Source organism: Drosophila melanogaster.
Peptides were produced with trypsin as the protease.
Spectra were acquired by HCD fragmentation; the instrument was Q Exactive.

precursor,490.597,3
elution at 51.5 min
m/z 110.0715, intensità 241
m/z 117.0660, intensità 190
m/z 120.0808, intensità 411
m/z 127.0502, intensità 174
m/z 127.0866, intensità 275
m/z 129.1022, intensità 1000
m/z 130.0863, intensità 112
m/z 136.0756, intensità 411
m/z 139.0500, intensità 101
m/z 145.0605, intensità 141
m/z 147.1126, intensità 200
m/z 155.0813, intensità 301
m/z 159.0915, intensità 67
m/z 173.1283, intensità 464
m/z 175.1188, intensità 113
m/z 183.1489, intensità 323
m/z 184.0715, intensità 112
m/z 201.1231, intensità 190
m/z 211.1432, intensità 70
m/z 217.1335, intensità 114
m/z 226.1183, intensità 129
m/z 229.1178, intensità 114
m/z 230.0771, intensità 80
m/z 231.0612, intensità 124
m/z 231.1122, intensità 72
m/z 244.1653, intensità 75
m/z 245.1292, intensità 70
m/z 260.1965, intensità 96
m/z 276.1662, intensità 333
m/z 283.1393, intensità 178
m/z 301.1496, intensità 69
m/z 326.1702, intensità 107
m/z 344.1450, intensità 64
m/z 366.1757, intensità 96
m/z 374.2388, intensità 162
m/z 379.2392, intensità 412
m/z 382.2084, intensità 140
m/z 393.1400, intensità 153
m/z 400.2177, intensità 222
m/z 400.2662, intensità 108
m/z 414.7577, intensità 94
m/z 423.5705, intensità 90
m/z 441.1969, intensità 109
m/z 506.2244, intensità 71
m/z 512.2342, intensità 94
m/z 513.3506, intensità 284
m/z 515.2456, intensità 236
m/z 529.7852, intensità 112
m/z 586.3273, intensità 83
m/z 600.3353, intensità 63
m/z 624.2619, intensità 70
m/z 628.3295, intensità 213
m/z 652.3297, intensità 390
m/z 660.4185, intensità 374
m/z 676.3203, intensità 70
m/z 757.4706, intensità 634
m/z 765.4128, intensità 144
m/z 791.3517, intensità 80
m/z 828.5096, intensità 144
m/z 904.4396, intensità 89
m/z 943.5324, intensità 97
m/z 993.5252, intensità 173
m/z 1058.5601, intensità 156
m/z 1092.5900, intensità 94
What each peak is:
147.11 → y1 +K
244.17 → y2 +P
400.27 → y3 +R
513.35 → y4 +L
660.42 → y5 +F
757.47 → y6 +P
379.24 → y6²⁺
828.51 → y7 +A
414.76 → y7²⁺
943.53 → y8 +D
1058.56 → y9 +D
529.79 → y9²⁺
586.33 → y10²⁺ +I
423.57 → y11³⁺ +P
145.06 → b2 +GS
129.10 → y1-H2O
130.09 → y1-NH3
127.05 → b2-H2O
184.07 → b3-H2O
624.26 → b7-H2O
117.07 → a2
326.17 → int PID
344.15 → int IDD
441.20 → int PIDD
512.23 → int PIDDA
120.08 → immonium F
Likeliest peptide: GSGPIDDAPFLRPK
Certainty: 99%
Bonds covered: 12 of 13 | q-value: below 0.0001 | Order not shown by the fragments: G1-S2